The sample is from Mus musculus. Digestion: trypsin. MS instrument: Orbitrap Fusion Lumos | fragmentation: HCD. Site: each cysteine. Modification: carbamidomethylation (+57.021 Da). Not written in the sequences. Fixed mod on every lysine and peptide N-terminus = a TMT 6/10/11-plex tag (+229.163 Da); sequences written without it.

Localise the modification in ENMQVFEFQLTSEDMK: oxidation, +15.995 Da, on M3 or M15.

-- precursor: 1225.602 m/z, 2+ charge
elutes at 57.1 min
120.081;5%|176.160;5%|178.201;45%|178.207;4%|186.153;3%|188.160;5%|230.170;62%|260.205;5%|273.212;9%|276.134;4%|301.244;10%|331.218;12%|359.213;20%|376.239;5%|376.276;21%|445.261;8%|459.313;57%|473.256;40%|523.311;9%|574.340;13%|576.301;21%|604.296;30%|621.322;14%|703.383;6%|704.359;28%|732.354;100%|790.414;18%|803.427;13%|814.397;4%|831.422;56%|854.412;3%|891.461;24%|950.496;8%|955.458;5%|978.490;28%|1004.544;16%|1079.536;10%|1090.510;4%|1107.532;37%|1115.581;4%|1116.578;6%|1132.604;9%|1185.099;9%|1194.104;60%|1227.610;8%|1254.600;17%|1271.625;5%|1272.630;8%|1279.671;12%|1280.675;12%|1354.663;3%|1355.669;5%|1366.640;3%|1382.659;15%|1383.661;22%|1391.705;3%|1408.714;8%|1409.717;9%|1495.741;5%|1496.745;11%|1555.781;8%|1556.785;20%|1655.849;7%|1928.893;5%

It sits on M15: ENMQVFEFQLTSEDM[Oxidation]K. It is M15, and not M3, that fits b4 at 732.354, b5 at 831.422 and b7 at 1107.532.

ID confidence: very high, 99%
Matched peaks: 732.354 b4 | 230.170 cleaved tag | 459.313 y2-CH4SO | 831.422 b5 | 473.256 b2 | 1107.532 b7 | 604.296 b3 | 978.490 b6 | 704.359 a4 | 891.461 y6-CH4SO | 1383.661 b9 isotope | 376.276 y1 | 576.301 a3 | 359.213 b1 | 790.414 y5-CH4SO | 1254.600 b8 | 1004.544 y7-CH4SO | 1382.659 b9 | 574.340 y3-CH4SO | 803.427 a5 | 1280.675 y9-CH4SO isotope | 331.218 a1 | 1279.671 y9-CH4SO | 1079.536 a7 | 1132.604 y8-CH4SO | 523.311 y2 | 1409.717 y10-CH4SO isotope | 445.261 a2 | 1408.714 y10-CH4SO | 950.496 a6 | 1555.781 y11-CH4SO | 703.383 y4-CH4SO | 1495.741 b10 | 1355.669 a9 isotope | 120.081 Imm-F | 955.458 y6 | 1090.510 b7-NH3 | 276.134 internal FQ | 814.397 b5-NH3 | 854.412 y5 | 1354.663 a9